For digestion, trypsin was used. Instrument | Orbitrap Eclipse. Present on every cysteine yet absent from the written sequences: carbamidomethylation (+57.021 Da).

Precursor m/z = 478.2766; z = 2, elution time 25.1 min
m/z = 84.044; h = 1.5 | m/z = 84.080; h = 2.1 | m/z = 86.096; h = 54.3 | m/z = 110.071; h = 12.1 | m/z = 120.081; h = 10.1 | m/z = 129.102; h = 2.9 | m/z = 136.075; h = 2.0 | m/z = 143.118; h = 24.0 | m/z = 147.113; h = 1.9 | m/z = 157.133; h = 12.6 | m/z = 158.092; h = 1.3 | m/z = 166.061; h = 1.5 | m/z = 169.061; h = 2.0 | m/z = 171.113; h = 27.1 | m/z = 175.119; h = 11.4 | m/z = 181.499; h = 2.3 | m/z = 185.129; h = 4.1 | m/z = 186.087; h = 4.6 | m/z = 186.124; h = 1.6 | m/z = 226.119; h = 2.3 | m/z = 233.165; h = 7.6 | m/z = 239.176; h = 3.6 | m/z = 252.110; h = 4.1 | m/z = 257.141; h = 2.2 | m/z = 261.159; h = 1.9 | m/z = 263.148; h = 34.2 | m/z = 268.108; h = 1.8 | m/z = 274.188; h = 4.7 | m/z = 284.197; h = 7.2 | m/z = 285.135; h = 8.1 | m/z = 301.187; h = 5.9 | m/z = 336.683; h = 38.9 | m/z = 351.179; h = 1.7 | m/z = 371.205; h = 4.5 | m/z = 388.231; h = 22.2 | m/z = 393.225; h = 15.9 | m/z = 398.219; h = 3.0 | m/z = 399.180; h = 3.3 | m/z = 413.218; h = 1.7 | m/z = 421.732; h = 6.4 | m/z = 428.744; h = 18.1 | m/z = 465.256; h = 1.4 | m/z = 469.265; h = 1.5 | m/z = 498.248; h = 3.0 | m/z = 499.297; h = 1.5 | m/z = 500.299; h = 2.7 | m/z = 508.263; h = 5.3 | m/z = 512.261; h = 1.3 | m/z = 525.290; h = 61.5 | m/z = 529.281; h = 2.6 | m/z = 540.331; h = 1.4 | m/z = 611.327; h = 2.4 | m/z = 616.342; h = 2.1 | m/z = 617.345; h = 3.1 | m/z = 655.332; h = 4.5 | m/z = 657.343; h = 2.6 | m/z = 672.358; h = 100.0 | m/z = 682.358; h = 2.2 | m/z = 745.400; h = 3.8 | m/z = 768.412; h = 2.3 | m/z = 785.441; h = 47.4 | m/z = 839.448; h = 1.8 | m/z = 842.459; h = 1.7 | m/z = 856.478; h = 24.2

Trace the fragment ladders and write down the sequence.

The uncharged mass of the precursor at m/z 478.2766 (2+) is 954.539 Da.

y series (read from the C-terminus; start 19.018, water plus a proton):
y1 175.119: +156.101 = R
y2 274.188: +99.069 = V
y3 388.231: +114.043 = N
y4 525.290: +137.059 = H
y5 672.358: +147.068 = F
y6 785.441: +113.083 = L/I
y7 856.478: +71.037 = A
Step from the last y ion to MH+: 99.07 = V

b series, read from the N-terminus, beginning at a proton (1.007):
b2 171.113: +170.106 = a gap that could be A + V, or G + L/I
b3 284.197: +113.084 = L/I

Match = VAIFHNVR, mass (calc.) = 954.540 Da. These steps cannot tell L from I.

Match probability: 0.99
Identified fragments: 175.119 y1, 274.188 y2, 388.231 y3, 525.290 y4, 263.148 y4(2+), 672.358 y5, 336.683 y5(2+), 785.441 y6, 393.225 y6(2+), 856.478 y7, 428.744 y7(2+), 171.113 b2, 284.197 b3, 158.092 y1-NH3, 371.205 y3-NH3, 508.263 y4-NH3, 655.332 y5-NH3, 768.412 y6-NH3, 839.448 y7-NH3, 143.118 a2, 157.133 int(AI-CO), 185.129 int(AI), 233.165 int(IF-CO), 252.110 int(HN), 257.141 int(FH-CO), 261.159 int(IF), 285.135 int(FH), 351.179 int(HNV), 398.219 int(IFH), 399.180 int(FHN), 498.248 int(FHNV), 512.261 int(IFHN), 86.096 immonium L/I, 110.071 immonium H, 120.081 immonium F